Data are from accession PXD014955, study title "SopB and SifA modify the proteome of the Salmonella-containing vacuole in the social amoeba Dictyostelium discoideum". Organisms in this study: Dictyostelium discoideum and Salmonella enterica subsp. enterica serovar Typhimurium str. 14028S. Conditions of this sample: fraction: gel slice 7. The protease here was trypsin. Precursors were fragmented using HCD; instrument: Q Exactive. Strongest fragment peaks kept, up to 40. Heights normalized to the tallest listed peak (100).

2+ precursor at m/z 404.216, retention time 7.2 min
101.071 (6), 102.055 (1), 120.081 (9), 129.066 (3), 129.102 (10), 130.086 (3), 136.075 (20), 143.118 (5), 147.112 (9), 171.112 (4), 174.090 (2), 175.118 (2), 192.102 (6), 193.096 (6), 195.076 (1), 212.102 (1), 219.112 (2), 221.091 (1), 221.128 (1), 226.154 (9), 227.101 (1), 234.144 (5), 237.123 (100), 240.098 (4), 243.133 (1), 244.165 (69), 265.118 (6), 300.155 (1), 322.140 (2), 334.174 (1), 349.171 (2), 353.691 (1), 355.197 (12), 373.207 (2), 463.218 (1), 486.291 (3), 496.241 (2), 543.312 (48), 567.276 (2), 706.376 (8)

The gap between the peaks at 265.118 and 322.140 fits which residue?
Difference 57.022, in line with glycine (G) (residue mass 57.021).

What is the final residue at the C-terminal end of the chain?
Lysine, i.e. K.

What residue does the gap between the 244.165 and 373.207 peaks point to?
The gap comes to 129.042. The residue that fits is glutamate (E), residue mass 129.043.

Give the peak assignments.
102.055  immonium E
129.102  y1-H2O
130.086  y1-NH3
136.075  immonium Y
143.118  int(GL-CO)
147.112  y1
171.112  int(GL)
193.096  int(YG-CO)
221.091  int(YG)
226.154  y2-H2O
227.101  int(EP)
237.123  a2
243.133  int(LE)
244.165  y2
265.118  b2
300.155  int(GLE)
322.140  b3
334.174  int(YGL)
353.691  y6++
355.197  y3-H2O
373.207  y3
463.218  int(YGLE)
486.291  y4
543.312  y5
706.376  y6

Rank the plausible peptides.
TYGLEPK
Estimated confidence: 99%

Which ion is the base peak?
The ion observed at m/z 237.123 is a2. It represents the first 2 residues (TY), charge 1+, minus CO.

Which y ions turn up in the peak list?
y1, y2, y3, y4, y5 and y6.

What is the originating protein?
Large ribosomal subunit protein uL10 (rplp0, P22685, Dictyostelium discoideum), residues 183 to 189.

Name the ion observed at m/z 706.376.
At m/z 706.376: y6, corresponding to the last 6 residues (YGLEPK), charge 1+.